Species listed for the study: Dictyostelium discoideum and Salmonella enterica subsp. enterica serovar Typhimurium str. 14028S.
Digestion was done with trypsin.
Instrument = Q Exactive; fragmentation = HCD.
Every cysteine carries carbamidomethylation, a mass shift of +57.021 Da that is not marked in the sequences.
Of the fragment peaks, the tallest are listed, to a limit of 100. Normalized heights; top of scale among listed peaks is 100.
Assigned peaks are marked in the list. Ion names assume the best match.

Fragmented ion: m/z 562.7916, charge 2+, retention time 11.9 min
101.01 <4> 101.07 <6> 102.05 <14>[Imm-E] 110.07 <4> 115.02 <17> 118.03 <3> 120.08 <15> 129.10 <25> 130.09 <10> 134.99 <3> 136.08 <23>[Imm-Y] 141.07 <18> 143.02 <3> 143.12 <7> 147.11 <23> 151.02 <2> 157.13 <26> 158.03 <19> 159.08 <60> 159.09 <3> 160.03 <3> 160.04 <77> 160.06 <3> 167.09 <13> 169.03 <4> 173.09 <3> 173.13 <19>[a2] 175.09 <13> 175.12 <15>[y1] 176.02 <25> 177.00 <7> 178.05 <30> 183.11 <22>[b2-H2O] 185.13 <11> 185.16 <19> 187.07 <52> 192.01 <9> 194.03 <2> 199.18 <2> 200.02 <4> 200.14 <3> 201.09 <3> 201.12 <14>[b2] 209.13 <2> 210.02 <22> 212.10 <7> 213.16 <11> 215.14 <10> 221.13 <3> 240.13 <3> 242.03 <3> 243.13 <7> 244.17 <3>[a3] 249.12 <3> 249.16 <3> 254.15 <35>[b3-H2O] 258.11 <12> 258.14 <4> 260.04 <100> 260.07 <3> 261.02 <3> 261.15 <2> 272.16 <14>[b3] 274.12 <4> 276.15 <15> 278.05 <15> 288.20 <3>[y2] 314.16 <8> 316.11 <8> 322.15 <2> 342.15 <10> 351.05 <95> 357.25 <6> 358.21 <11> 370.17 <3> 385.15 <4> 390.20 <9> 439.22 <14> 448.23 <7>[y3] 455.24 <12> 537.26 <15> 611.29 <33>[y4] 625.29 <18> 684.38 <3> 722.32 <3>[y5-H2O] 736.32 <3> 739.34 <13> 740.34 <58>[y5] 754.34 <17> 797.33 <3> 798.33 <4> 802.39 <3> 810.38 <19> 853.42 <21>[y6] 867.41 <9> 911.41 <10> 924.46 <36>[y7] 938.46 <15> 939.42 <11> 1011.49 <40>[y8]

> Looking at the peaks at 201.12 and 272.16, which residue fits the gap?
Observed difference: 71.04. Matching residue: alanine (A). Residue mass: 71.04.

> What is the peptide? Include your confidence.
1. ISAIEYCIR, probability 0.99